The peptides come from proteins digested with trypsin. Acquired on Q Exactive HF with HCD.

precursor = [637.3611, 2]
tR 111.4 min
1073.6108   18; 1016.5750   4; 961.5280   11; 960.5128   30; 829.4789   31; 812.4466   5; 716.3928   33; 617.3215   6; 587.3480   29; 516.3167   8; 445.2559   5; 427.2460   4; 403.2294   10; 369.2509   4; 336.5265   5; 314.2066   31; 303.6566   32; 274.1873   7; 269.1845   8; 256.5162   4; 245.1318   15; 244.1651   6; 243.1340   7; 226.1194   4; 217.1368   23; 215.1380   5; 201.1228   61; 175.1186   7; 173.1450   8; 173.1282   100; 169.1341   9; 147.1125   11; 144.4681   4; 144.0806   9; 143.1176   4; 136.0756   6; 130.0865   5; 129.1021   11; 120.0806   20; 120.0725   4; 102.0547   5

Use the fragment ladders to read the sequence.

Precursor (2+) at m/z 637.3611: neutral mass 1272.708 Da.

The y series is read from the C-terminus and starts from water plus a proton (19.018):
y2 274.1873: +255.1695 = perhaps R + V (order unknown)
y3 403.2294: +129.0421 = E
y4 516.3167: +113.0873 = L/I
y5 587.3480: +71.0313 = A
y6 716.3928: +129.0448 = E
y7 829.4789: +113.0861 = L/I
y8 960.5128: +131.0339 = M
y9 1073.6108: +113.0980 = L/I
From the last y ion up to MH+: 200.10 = perhaps L/I + S, or T + V (order unknown)

Beginning at a proton (1.007), read the b ions from the N-terminus:
b2 201.1228: +200.1155 = perhaps L/I + S, or T + V (order unknown)
b3 314.2066: +113.0838 = L/I

Together the steps give [gap 200.1155]LMLEALE[gap 255.1695], with each open stretch written as its mass. I and L are not distinguished.

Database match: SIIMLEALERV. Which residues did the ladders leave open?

The gap of 200.1155 is SI, calculated 200.116.
The gap of 255.1695 is RV, calculated 255.170.
Total: 1272.711 Da calculated, 1272.708 Da from the precursor.

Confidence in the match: very strong
Assignments:
Imm-E	102.05
a2	173.13
b2	201.12
int LE-CO	215.14
int IM-CO	217.14
int LE	243.13
int IM	245.13
y2	274.19
b3	314.21
y3	403.23
y4	516.32
y5	587.35
y6	716.39
y7-NH3	812.45
y7	829.48
y8	960.51
y9	1073.61